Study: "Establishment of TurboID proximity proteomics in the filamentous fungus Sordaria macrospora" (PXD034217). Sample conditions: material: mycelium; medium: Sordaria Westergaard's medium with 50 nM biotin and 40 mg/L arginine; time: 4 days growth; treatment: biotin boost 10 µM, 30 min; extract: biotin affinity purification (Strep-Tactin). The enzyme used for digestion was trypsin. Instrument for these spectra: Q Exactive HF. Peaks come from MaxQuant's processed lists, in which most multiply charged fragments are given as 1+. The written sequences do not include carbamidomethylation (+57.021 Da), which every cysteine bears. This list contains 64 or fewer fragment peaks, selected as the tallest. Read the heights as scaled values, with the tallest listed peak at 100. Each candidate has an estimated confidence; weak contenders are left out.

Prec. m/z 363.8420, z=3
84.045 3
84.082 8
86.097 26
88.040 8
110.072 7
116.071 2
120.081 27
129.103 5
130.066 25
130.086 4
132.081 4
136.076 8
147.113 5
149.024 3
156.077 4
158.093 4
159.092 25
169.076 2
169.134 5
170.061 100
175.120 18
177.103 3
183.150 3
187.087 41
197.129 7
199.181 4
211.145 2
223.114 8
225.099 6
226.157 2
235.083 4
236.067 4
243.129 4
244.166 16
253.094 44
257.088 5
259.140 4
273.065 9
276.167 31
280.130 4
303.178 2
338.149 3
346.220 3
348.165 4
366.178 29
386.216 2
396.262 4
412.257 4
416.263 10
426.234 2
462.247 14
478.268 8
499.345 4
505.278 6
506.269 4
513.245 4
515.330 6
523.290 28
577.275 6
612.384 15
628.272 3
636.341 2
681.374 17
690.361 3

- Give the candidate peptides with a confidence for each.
  DHLFDWTR - confident

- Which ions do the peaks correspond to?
  86.097 L/I immonium, 88.040 a1, 110.072 H immonium, 120.081 F immonium, 158.093 y1-NH3, 159.092 W immonium, 175.120 y1, 223.114 y3-NH3(2+), 225.099 a2, 235.083 b2-H2O, 253.094 b2, 259.140 y2-NH3, 276.167 y2, 348.165 b3-H2O, 366.178 b3, 462.247 y3, 513.245 b4, 577.275 y4, 628.272 b5

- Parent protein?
  Linoleate diol synthase (SMACR_09193, A0A8S9A3N1), residues 696 to 703.

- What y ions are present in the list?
  y1, y2, y3 and y4.